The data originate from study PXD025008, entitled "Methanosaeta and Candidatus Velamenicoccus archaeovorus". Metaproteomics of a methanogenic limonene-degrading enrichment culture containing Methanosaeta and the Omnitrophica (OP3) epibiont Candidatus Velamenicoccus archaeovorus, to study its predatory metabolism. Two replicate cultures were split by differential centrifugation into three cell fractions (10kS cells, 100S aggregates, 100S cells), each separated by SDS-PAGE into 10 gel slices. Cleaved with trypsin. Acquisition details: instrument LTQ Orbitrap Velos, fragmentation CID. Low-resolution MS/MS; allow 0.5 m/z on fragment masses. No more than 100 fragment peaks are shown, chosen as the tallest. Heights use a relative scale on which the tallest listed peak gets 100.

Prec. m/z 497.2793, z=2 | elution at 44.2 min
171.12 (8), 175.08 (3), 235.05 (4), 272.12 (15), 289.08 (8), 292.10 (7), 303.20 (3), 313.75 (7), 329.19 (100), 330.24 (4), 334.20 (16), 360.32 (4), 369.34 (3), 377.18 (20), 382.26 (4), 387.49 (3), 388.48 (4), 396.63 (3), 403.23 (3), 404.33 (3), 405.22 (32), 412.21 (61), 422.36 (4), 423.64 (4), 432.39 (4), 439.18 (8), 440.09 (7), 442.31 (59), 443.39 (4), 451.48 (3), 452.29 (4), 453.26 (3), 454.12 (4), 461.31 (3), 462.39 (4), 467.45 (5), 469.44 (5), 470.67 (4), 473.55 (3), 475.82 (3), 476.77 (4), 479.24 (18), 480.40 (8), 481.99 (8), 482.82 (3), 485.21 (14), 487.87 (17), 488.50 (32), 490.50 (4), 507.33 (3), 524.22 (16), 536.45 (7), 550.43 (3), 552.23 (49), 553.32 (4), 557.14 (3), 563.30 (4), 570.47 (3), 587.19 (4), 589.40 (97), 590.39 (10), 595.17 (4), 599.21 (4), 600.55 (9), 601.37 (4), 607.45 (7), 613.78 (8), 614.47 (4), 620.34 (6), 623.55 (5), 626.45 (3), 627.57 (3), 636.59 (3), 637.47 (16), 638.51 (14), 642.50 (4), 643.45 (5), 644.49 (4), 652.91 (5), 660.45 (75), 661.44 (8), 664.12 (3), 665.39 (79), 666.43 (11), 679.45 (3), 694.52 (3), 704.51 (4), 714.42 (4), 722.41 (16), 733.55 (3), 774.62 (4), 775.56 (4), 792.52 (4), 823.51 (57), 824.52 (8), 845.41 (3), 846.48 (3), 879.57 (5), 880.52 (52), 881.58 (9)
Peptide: IGYAFIGPR (prob. 99%)
Precursor error: -0.3 ppm
Intensity explained: 66%
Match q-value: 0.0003
Measured neutral mass: 992.544 Da
Annotation:
- 175.08: y1
- 272.12: y2
- 329.19: y3
- 442.31: y4
- 589.40: y5
- 660.45: y6
- 823.51: y7
- 412.21: y7++
- 880.52: y8
- 171.12: b2
- 334.20: b3
- 405.22: b4
- 552.23: b5
- 665.39: b6
- 722.41: b7
- 488.50: parent-H2O++
- 443.39: y4 iso1
- 553.32: b5 iso1
- 590.39: y5 iso1
- 661.44: y6 iso1
- 666.43: b6 iso1
- 824.52: y7 iso1
- 881.58: y8 iso1